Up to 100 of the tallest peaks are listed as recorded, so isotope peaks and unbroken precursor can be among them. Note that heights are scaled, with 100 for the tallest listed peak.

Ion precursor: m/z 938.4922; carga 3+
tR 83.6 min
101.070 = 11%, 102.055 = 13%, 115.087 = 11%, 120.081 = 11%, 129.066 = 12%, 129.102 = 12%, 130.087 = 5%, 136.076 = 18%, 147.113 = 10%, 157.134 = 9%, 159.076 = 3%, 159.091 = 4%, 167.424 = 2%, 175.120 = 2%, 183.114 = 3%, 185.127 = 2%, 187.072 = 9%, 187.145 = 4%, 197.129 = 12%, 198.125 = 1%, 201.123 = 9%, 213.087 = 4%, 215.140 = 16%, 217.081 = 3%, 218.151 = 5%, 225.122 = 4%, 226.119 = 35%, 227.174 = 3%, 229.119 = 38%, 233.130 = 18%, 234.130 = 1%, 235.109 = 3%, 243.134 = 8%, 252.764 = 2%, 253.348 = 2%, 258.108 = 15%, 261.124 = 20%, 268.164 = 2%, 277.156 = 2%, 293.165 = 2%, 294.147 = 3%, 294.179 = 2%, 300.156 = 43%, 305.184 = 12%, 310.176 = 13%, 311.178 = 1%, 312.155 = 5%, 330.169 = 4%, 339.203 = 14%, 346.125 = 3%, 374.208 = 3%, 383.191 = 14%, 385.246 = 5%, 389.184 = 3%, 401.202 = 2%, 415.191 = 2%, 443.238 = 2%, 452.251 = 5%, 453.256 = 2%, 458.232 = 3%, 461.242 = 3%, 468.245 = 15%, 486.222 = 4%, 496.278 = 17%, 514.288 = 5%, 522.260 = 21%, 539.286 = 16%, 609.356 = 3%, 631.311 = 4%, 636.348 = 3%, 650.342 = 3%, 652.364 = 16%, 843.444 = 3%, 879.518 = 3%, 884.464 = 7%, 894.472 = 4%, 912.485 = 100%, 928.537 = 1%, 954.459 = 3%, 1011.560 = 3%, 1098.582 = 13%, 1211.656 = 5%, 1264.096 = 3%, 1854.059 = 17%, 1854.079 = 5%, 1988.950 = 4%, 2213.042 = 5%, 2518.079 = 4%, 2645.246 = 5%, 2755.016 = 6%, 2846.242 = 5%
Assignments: 147.113 y1+, 218.151 y2+, 305.184 y3+, 452.251 y4+, 539.286 y5+, 652.364 y6+, 912.485 y8+, 1011.560 y9+, 1098.582 y10+, 1211.656 y11+, 229.119 b2+, 300.156 b3+, 514.288 b5+, 843.444 b8+, 129.102 y1-H2O+, 130.087 y1-NH3+, 522.260 y5-NH3+, 894.472 y8-H2O+, 496.278 b5-H2O+, 609.356 b6-H2O+, 201.123 a2+, 157.134 int(AI-CO), 159.076 int(SA), 185.127 int(AI), 187.072 int(DA), 187.145 int(IT-CO), 197.129 int(VP), 198.125 int(PQ-CO), 215.140 int(IT), 217.081 int(DT), 225.122 int(LE-H2O), 226.119 int(PQ), 233.130 int(YP-CO), 235.109 int(SF), 243.134 int(LE), 261.124 int(YP), 277.156 int(YL), 312.155 int(TID-H2O), 330.169 int(TID), 339.203 int(PQL), 346.125 int(DTE), 374.208 int(PYL), 389.184 int(YPQ), 401.202 int(DAIT), 461.242 int(PYLS), 468.245 int(PQLE), 101.070 Imm-Q, 102.055 Imm-E, 120.081 Imm-F, 136.076 Imm-Y, 453.256 y4+ M+1
Peptide call: IDAITIDTEYPQLEISVPYLSFSAK
ID confidence: 98%
Competing matches: none
Modifications: none
Elemental formula: C130H201N27O42
Theoretical neutral mass: 2812.4422 Da
Error: +4.4 ppm
Explained intensity: 76%
Order taken from the database: I1-D2, I4-T5, I6-T8, E9-E14, P18-Y19

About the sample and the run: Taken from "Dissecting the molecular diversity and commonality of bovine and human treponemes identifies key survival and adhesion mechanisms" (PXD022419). Conditions of this sample: material: cell pellet. Proteolysis was carried out with trypsin. Acquired on Q Exactive.